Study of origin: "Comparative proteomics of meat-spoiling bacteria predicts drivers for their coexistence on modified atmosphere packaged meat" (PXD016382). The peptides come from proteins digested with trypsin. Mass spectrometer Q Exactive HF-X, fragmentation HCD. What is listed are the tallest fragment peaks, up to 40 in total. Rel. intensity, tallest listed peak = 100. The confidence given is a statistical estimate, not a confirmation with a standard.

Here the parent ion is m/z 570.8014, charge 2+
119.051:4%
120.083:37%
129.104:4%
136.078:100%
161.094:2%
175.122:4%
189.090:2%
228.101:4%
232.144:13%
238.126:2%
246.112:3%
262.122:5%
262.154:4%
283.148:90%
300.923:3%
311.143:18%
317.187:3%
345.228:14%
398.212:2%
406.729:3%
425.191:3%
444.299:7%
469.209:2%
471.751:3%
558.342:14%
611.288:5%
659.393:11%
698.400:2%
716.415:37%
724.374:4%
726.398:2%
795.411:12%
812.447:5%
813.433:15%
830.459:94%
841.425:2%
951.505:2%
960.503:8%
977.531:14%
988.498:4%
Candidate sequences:
1. YFNGTNVLGR 0.99
Modifications: none; Molecular formula: C51H77N15O15; Calculated monoisotopic mass: 1139.5724 Da; Mass error: +13.9 ppm; Share of listed intensity explained: 88%; Protein: dextransucrase (KIJ07_01180, A0ABS7V231); Position in protein: 1086-1095; Protein's organism: Leuconostoc gelidum; Neutral mass: 1139.588 Da; Stretches of unproven order: none
Interpreted peaks:
- imm Y, 136.078
- y8, 830.459
- a2, 283.148
- y7, 716.415
- imm F, 120.083
- b2, 311.143
- y8-NH3, 813.433
- y9, 977.531
- y3, 345.228
- y5, 558.342
- y2, 232.144
- y6, 659.393
- y9-NH3, 960.503
- y4, 444.299
- y8-H2O, 812.447
- FN internal, 262.122
- y1, 175.122
- y8-H2O^2, 406.729
- b3, 425.191
- y7-H2O, 698.400
Probable second peptide in the scan: TSGVAISFDSR [z=2] - b2 189.090, b3 246.112, y2 262.154, y5 611.288, y6 724.374, y7 795.411, y9 951.505